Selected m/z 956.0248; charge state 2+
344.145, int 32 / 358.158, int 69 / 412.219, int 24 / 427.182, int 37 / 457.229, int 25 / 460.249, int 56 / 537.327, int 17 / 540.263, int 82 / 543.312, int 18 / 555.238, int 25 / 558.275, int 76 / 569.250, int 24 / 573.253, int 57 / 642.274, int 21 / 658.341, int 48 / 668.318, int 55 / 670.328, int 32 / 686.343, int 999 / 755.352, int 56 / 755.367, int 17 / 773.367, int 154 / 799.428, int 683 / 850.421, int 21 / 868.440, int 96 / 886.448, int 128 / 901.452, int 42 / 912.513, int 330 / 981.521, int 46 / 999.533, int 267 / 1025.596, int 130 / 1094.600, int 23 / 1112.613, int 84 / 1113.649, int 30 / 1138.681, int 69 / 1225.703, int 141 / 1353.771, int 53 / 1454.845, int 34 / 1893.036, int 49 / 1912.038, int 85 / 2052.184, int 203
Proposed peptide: IDEVTQSLLILPEGVER (99%)
Mods: none
Theoretical neutral mass: 1910.0361 Da
Intensity explained: 60%
Bond coverage: 9 of 16
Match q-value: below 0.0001
Protein: Alpha-2-macroglobulin-like (LOC113048781, A0A6P6K2K7)
Location: 907-923
Observed mass: 1910.035 Da
Order not fixed by the main ion series: I1-E3, Q6-S7, P12-E13, G14-R17
Interpreted peaks:
344.145,internal-DEV
358.158,b3
457.229,b4
460.249,y4
540.263,b5-H2O
558.275,b5
668.318,b6-H2O
755.352,b7-H2O
773.367,b7
799.428,y7
868.440,b8-H2O
886.448,b8
912.513,y8
981.521,b9-H2O
999.533,b9
1025.596,y9
1094.600,b10-H2O
1112.613,b10
1138.681,y10
1225.703,b11
1353.771,y12

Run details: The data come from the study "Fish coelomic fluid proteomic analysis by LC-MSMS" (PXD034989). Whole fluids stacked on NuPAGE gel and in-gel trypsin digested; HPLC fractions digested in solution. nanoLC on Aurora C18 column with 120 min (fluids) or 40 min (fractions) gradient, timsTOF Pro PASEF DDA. The digesting enzyme was trypsin. MS used: timsTOF Pro.